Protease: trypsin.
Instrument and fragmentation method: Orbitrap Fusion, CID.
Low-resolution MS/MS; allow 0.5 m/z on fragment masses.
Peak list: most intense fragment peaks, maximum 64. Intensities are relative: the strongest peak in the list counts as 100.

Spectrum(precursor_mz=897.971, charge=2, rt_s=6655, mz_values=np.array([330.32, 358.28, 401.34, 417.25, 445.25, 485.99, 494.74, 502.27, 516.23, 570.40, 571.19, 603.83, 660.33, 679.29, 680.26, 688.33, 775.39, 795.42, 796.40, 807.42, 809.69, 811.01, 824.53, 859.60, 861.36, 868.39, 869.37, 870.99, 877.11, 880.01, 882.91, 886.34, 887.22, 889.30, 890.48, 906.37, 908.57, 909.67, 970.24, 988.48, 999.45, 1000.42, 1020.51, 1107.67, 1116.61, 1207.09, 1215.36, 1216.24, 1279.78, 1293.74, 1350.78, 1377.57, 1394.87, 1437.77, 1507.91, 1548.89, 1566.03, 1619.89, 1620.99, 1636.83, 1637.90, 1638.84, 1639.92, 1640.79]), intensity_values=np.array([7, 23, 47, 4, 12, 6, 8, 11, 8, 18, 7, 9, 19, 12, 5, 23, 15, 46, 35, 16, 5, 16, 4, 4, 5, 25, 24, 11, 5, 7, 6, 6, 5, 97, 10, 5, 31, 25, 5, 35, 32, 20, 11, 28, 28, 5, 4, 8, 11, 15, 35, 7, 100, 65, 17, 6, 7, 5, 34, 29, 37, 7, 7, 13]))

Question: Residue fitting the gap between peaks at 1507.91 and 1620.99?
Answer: Observed difference: 113.08. Matching residue: leucine or isoleucine (L/I). Residue mass: 113.08.

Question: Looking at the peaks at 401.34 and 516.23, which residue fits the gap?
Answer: Peak-to-peak difference 114.89; matches aspartate (D), residue mass 115.03.

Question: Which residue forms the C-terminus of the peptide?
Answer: Arginine, written R.

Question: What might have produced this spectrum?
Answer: [TMT6plex]-QSGWSNVQYDLLR
Assignment confidence: 0.99
Also possible: -

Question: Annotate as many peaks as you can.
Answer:
m/z 330.32: a1
m/z 358.28: b1
m/z 401.34: y3
m/z 417.25: a2
m/z 445.25: b2
m/z 502.27: b3
m/z 516.23: y4
m/z 660.33: a4
m/z 679.29: y5
m/z 680.26: y5 M+1
m/z 688.33: b4
m/z 775.39: b5
m/z 807.42: y6
m/z 889.30: precursor-H2O 2+
m/z 906.37: y7
m/z 988.48: b7
m/z 1020.51: y8
m/z 1107.67: y9
m/z 1116.61: b8
m/z 1279.78: b9
m/z 1293.74: y10
m/z 1350.78: y11
m/z 1377.57: b10-NH3
m/z 1394.87: b10
m/z 1437.77: y12
m/z 1507.91: b11
m/z 1620.99: b12

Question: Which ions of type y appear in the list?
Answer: y3, y4, y5, y6, y7, y8, y9, y10, y11 and y12.

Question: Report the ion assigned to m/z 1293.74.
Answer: m/z 1293.74 = y10; the last 10 residues (WSNVQYDLLR), charge 1+.

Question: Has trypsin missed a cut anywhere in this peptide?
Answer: Missed cleavages: none.